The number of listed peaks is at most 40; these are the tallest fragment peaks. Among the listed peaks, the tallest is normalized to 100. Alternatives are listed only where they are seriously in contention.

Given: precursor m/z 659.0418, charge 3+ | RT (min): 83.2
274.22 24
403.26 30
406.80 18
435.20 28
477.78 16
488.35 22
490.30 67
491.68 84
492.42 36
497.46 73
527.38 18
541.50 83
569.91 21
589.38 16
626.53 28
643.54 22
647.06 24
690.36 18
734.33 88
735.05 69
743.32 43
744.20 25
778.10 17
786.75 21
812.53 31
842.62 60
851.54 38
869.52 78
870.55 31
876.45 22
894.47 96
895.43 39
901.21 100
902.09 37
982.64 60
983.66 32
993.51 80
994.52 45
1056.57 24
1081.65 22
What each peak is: [(901.21, "b16++"), (894.47, "y8"), (491.68, "b8++"), (541.50, "b9++"), (993.51, "y9"), (869.52, "b7"), (497.46, "y9++"), (490.30, "y4"), (982.64, "b8"), (842.62, "b15-H2O++"), (994.52, "y9 iso1"), (743.32, "b13++"), (895.43, "y8 iso1"), (851.54, "b15++ or b7-H2O"), (983.66, "b8 iso1"), (812.53, "b6"), (870.55, "b7 iso1"), (403.26, "y3"), (626.53, "b4"), (274.22, "y2"), (488.35, "y9-H2O++"), (876.45, "y8-H2O"), (643.54, "b11++"), (1081.65, "b9"), (569.91, "b10++"), (406.80, "b6++"), (690.36, "y6"), (527.38, "b3"), (778.10, "b14-H2O++"), (589.38, "y5")]
First choice: [+229.1629]-IALVN[+0.9840]AGIVGM[+15.9949]TVSEVR
Est. probability: 0.95
PTMs: a TMT 6/10/11-plex tag on the N-terminus, deamidation on N5 and oxidation on M11; Chemical formula: C83[13C]4H152N21[15N]O27S; Precursor error: +0.7 ppm; Bonds covered: 13 of 16; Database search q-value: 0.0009; From protein: Nitrogen regulatory protein P-II (glnB, P0A3F4); Residues: 18-34; Organism: Synechococcus elongatus; Observed mass: 1974.104 Da

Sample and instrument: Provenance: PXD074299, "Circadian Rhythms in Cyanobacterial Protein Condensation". Taxon: Synechococcus elongatus PCC 7942 = FACHB-805. Experimental condition: strain: PCC 7942; time: dawn; extract: insoluble pellet fraction. Cleavage enzyme: trypsin. Instrument: Orbitrap Fusion Lumos, CID. Low-resolution MS/MS; allow 0.5 m/z on fragment masses.